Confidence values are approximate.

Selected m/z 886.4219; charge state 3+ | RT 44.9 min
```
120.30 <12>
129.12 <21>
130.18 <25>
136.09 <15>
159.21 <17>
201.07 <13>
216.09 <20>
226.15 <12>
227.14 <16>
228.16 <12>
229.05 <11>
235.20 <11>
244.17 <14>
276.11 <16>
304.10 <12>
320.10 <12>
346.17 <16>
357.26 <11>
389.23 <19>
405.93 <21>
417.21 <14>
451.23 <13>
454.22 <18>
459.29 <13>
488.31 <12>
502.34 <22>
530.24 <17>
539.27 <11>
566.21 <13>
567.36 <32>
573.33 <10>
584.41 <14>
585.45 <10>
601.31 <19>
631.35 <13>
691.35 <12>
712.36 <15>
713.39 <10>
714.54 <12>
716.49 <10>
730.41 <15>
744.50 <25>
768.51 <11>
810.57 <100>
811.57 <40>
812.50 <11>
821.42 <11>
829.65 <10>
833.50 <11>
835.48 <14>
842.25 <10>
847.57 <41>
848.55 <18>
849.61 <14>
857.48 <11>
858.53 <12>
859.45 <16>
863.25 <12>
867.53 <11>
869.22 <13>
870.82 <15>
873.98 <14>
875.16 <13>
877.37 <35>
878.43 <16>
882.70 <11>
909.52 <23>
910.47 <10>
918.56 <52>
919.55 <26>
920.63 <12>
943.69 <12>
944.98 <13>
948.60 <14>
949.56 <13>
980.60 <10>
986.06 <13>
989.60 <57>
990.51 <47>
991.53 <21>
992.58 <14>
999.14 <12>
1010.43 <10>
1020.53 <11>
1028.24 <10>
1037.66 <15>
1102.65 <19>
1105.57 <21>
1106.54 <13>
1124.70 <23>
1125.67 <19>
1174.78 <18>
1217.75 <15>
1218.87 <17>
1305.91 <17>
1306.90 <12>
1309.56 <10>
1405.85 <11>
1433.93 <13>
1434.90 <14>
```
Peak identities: 276.11: y2+ +EK | 389.23: y3+ +I | 502.34: y4+ +L | 631.35: y5+ +E | 744.50: y6+ +I | 847.57: y7+ +C | 918.56: y8+ +A | 989.60: y9+ +A | 1102.65: y10+ +L | 1217.75: y11+ +D | 1405.85: y13+ +GM | 601.31: b5+ | 730.41: b6+ +E | 877.37: b7+ +F | 1105.57: b9+ +ID | 1309.56: b11+ +FG | 129.12: y1-H2O+ | 130.18: y1-NH3+ | 859.45: b7-H2O+ | 948.60: b17-H2O++ | 573.33: a5+ | 848.55: y7+ iso1 | 878.43: b7+ iso1 | 919.55: y8+ iso1 | 1106.54: b9+ iso1
Candidates: {"EGIDWEFIDFGMDLAACIELIEK": "99%"}
PTMs: none | Calculated mass: 2656.2441 Da | Precursor error: -0.1 ppm | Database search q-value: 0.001 | From protein: Myosin-4 (Myh4, Q5SX39) | Precursor neutral mass: 2656.244 Da

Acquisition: The sample analysed here came from Mus musculus. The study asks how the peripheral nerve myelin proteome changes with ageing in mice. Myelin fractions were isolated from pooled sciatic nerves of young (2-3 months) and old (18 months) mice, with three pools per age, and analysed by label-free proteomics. The sample: strain: C57BL/6J; material: sciatic nerve myelin fraction (pooled nerves); extract: myelin isolated by sucrose gradient ultracentrifugation. Proteins were digested with trypsin. The peptide ions were fragmented by HCD; the mass spectrometer was Orbitrap Fusion Lumos. The fragment scans are low resolution (about ±0.5 m/z).